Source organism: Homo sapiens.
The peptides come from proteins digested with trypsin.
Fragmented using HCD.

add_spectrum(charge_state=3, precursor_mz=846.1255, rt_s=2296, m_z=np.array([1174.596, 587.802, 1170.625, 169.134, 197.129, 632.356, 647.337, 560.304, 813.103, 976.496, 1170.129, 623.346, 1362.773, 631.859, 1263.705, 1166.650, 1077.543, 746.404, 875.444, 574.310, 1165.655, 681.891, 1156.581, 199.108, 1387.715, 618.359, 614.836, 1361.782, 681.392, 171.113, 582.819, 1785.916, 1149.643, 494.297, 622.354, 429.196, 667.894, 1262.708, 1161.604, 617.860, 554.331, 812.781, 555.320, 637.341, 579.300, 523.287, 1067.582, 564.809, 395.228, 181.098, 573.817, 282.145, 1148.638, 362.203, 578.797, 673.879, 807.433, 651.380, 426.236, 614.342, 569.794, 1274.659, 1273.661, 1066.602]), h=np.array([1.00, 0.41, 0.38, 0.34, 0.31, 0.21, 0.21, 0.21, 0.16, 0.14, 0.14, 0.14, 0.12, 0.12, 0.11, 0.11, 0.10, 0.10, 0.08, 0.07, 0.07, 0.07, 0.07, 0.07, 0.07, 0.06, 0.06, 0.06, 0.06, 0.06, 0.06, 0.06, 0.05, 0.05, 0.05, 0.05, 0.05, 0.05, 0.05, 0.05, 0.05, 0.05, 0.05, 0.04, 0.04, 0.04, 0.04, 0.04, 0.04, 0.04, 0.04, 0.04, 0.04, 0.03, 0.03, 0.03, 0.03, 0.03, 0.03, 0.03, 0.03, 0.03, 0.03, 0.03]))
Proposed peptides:
* VPPTVQKPTTVNVPTTEVSPTSQK picked at isotope +1	85%
* VPPTVQ(deam)KPTTVNVPTTEVSPTSQK	5%
Deamidation and a 13C precursor both add about 1 Da.
PTMs: none; Formula: C111H187N29O38; Monoisotopic mass: 2534.3592 Da; Organism: Homo sapiens; Observed mass: 2535.355 Da (M+1 peak)
Labelled peaks, assuming the first:
- a2, 169.13
- int. PT-28, 171.11
- int. PT-18, 181.10
- b2, 197.13
- int. PT, 199.11
- y3, 362.20
- b4, 395.23
- int. PTVQ, 426.24
- int. PTTE, 429.20
- b5, 494.30
- int. PPTVQ, 523.29
- int. PTVQK, 554.33
- y5, 560.30
- y11-18(2+), 578.80
- y11-18(2+)+i, 579.30
- y11(2+), 587.80
- b6, 622.35
- b12-17(2+), 623.35
- b12(2+), 631.86
- b12(2+)+i, 632.36
- y12(2+), 637.34
- y6, 647.34
- int. PPTVQK, 651.38
- b13(2+), 681.39
- b13(2+)+i, 681.89
- y7, 746.40
- y8, 875.44
- y9, 976.50
- y10, 1077.54
- y11-18, 1156.58
- y22-17(2+), 1161.60
- y22(2+), 1170.13
- y22(2+)+i, 1170.63
- y11, 1174.60
- b12, 1262.71
- b12+i, 1263.71
- y12, 1273.66
- y12+i, 1274.66
- b13, 1361.78
- y13, 1387.72
- y17, 1785.92